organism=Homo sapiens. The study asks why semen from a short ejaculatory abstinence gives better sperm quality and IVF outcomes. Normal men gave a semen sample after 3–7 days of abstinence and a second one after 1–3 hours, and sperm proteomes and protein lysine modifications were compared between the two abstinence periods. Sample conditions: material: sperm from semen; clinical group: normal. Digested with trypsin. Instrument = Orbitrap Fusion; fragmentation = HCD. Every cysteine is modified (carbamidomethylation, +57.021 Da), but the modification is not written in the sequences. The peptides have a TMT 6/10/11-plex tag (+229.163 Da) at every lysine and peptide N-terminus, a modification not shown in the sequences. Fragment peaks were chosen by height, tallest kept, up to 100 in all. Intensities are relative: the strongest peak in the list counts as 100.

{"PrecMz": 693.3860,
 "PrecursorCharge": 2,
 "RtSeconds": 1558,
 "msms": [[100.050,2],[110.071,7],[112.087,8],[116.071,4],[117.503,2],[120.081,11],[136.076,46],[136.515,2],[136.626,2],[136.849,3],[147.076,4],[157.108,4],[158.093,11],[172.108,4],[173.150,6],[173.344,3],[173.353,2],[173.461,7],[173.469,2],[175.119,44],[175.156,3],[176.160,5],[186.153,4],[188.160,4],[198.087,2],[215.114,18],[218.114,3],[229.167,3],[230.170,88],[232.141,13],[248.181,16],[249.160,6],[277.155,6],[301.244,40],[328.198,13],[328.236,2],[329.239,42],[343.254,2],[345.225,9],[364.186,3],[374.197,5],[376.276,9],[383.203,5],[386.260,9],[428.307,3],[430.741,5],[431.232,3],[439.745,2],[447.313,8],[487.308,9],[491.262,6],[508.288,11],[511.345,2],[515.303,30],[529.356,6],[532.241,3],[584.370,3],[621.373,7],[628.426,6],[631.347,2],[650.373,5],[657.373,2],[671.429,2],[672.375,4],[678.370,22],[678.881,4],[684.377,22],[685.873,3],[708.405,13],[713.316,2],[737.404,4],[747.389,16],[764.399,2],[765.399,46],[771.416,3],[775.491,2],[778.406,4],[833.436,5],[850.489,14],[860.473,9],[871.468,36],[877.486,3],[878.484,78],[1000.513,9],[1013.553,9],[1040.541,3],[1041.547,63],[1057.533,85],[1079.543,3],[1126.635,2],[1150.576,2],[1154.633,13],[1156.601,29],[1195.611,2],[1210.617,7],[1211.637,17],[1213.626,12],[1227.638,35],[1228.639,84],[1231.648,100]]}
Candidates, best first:
#1 VGEYSLYIGR (secure)
Modifications: only the fixed ones
Theoretical neutral mass: 1384.7554 Da
Precursor error: +1.5 ppm
Backbone bonds with an ion: 9 of 9
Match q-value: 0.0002
Organism: Homo sapiens
Order taken from the database: none
Peak assignments:
112.087: immonium R-NH3
136.076: immonium Y
157.108: y1-H2O
158.093: y1-NH3
175.119: y1
215.114: y2-NH3
230.170: intact tag
232.141: y2
249.160: int. LY-CO
277.155: int. LY
301.244: a1
328.198: y3-NH3
329.239: b1
345.225: y3
364.186: int. YSL
386.260: b2
487.308: a3
491.262: y4-NH3
508.288: y4
515.303: b3
621.373: y5
650.373: a4
678.370: b4
684.377: precursor-H2O^2+
708.405: y6
737.404: a5
747.389: b5-H2O
765.399: b5
850.489: a6
860.473: b6-H2O
871.468: y7
878.484: b6
1000.513: y8
1013.553: a7
1041.547: b7
1057.533: y9
1126.635: a8
1154.633: b8